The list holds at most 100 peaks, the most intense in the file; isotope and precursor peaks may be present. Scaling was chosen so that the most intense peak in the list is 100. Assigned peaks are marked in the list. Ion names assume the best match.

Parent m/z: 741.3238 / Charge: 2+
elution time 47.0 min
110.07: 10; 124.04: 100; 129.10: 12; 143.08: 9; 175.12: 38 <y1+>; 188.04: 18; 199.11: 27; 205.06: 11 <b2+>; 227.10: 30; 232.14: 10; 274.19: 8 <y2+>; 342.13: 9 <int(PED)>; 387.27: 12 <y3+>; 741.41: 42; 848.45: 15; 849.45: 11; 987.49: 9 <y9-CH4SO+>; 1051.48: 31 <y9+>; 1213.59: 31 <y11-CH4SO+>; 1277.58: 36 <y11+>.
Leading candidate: GM[Oxidation]PEDEAM[Oxidation]AMIVR
Match confidence: low
Other contenders: GM[Oxidation]PEDEAMAM[Oxidation]IVR (very low)

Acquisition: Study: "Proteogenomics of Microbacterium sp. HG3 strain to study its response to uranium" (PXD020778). The sample under study is from Microbacterium sp. Conditions of this sample: strain: HG3. Digest: trypsin. Acquired on Q Exactive HF.